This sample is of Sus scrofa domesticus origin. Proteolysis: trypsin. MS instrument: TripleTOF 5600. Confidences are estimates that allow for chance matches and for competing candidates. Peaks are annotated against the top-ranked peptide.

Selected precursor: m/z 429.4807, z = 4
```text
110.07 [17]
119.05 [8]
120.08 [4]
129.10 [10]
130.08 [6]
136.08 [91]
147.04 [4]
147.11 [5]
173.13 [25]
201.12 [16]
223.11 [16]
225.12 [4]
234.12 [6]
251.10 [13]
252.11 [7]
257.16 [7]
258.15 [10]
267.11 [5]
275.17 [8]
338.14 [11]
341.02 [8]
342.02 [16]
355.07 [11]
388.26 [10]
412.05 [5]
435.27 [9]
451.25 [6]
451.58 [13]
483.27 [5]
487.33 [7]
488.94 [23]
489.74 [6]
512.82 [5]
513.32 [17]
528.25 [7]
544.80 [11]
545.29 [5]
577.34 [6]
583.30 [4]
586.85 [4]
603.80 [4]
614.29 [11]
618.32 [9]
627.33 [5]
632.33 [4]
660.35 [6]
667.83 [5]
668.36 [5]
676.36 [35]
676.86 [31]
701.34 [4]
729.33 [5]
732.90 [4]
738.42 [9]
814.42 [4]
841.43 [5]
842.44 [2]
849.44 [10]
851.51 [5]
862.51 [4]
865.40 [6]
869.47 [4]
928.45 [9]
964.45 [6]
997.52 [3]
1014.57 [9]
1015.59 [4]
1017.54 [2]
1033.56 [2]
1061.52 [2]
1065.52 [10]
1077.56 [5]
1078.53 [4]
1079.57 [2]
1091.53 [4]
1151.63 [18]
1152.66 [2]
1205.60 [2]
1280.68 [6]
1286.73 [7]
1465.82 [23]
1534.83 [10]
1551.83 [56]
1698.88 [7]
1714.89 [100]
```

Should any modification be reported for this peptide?
No, none to report.

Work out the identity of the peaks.
| m/z | ion |
|---|---|
| 110.07 | imm. H |
| 129.10 | y1-18 |
| 130.08 | y1-17 |
| 136.08 | imm. Y |
| 173.13 | int(SL-28) |
| 201.12 | int(SL) |
| 223.11 | a2 |
| 251.10 | b2 |
| 252.11 | int(NH) |
| 257.16 | y2-18 |
| 258.15 | y2-17 |
| 267.11 | int(EH) |
| 275.17 | y2 |
| 338.14 | int(AEH) |
| 388.26 | y3 |
| 487.33 | y4 |
| 488.94 | y12(3+) |
| 632.33 | y10-17(2+) |
| 676.36 | y11(2+) |
| 732.90 | y12(2+) |
| 738.42 | y6 |
| 851.51 | y7 |
| 1014.57 | y8 |
| 1091.53 | b9 |
| 1151.63 | y9 |
| 1280.68 | y10 |
| 1551.83 | y13 |
| 1714.89 | precursor |

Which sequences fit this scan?
YSLAEHYLNHVIQK, probability 90%

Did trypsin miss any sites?
The peptide contains none.

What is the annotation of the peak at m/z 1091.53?
It is b9 at m/z 1091.53: the first 9 residues (YSLAEHYLN), charge 1+.

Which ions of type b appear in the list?
b2 and b9.